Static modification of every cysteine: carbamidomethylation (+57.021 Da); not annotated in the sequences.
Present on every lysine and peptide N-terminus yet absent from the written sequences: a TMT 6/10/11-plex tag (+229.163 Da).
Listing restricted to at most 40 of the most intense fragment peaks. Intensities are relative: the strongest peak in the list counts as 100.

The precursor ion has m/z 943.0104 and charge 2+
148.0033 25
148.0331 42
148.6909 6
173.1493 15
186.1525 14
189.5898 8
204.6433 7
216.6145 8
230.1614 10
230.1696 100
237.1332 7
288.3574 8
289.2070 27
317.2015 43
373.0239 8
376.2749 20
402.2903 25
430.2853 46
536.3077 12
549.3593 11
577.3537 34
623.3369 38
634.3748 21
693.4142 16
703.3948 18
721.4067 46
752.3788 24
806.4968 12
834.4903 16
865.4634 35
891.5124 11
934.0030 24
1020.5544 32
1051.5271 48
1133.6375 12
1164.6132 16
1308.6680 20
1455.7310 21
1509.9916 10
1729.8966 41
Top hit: SLFGSIGEIESCK
Posterior probability: 0.99
Chemical formula: C77[13C]8H139N17[15N]2O26S
Calculated mass: 1884.0068 Da
Error: -0.3 ppm
Intensity explained: 78%
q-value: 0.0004
Order not shown by the fragments: none
Labelled peaks:
  230.1696 cleaved tag
  289.2070 a1
  317.2015 b1
  376.2749 y1
  402.2903 a2
  430.2853 b2
  536.3077 y2
  549.3593 a3
  577.3537 b3
  623.3369 y3
  634.3748 b4
  693.4142 a5
  703.3948 b5-H2O
  721.4067 b5
  752.3788 y4
  806.4968 a6
  834.4903 b6
  865.4634 y5
  891.5124 b7
  934.0030 p-H2O++
  1020.5544 b8
  1051.5271 y7
  1133.6375 b9
  1164.6132 y8
  1308.6680 y10
  1455.7310 y11

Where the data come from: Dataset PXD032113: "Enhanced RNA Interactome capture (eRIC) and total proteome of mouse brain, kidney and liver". The sample derives from Mus musculus. Sample details: strain: C57BL/6J; genotype: wild type. The proteins had been digested by trypsin. Instrument = Orbitrap Fusion Lumos.